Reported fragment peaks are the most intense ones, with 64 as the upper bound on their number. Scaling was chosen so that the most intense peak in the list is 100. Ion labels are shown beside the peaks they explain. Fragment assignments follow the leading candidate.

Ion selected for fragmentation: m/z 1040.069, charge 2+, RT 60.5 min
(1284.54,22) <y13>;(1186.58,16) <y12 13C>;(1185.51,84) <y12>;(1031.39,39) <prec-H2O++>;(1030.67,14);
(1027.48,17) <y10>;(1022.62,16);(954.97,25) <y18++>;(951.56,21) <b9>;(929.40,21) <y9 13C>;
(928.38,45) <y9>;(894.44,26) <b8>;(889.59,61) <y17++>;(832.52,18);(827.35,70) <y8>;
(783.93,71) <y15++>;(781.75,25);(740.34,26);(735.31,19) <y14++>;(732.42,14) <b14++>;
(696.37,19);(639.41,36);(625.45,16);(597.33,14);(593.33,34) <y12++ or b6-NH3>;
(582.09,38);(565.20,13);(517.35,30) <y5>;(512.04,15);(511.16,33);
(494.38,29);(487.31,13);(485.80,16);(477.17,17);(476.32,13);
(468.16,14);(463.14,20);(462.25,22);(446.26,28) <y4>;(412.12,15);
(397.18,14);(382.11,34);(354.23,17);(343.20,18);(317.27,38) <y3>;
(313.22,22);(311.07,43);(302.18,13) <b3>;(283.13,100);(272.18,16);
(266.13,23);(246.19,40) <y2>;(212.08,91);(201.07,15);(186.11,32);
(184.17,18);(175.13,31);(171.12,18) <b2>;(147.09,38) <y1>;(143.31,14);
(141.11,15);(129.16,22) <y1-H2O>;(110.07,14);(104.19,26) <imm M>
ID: GLMPNPK(+57.02)VGTVTPNVAEAVK (very likely, 90%)
Intensity explained: 47%
Bond coverage: 16 of 19
Neutral mass: 2078.123 Da
Stretches of unproven order: G1-L2, P4-N5, P13-N14

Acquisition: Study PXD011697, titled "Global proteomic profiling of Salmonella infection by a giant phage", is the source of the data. The material is from Salmonella phage SPN3US. Recorded for this sample: material: cells; medium: M9CA medium with glucose. Enzyme used for proteolysis: trypsin. The mass spectrometer used for acquisition was Orbitrap Fusion Lumos. Fragment m/z values are accurate only to about 0.5.